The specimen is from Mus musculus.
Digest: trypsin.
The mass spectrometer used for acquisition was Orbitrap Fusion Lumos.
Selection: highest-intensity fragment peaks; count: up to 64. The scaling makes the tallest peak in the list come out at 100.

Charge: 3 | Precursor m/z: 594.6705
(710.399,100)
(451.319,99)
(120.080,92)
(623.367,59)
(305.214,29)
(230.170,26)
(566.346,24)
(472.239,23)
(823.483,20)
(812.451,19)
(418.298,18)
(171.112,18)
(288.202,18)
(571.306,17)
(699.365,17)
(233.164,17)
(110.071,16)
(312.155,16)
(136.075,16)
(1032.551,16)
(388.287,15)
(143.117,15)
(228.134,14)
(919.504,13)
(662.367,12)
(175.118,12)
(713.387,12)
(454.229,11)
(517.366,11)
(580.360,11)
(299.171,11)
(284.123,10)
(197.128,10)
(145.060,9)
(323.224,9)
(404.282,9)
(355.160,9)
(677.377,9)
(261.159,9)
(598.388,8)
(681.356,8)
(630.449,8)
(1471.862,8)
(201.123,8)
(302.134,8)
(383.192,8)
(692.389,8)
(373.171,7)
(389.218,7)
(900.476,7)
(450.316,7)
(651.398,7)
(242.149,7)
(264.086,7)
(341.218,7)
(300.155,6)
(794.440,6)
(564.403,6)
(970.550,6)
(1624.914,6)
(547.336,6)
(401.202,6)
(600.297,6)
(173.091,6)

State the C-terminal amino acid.
Lysine [K].

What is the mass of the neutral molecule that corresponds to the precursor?
1780.990 Da; that is (m/z − 1.00728) times 3.

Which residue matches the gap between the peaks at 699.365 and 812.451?
Gap of 113.086 observed, consistent with residue mass 113.084 for leucine or isoleucine (L/I).

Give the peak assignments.
120.08: imm(F)
143.12: a2
145.06: internal SG
171.11: b2
173.09: internal TA
201.12: internal IS
228.13: internal VQ
233.16: internal LF-CO
242.15: internal QL
261.16: internal LF
284.12: internal AET-H2O
299.17: internal AVQ
300.16: b3
302.13: internal AET
305.21: intact tag
341.22: internal VQL
373.17: internal AETA
383.19: b4-H2O
389.22: internal QLF
401.20: b4
451.32: y1
454.23: b5-H2O
472.24: b5
566.35: y2
571.31: b6
623.37: y3
681.36: b7-H2O
692.39: y4-H2O
699.37: b7
710.40: y4
794.44: b8-H2O
812.45: b8
823.48: y5
970.55: y6

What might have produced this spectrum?
VAETAVQLFISGDK[+304.2071]
Chance of being right: 0.99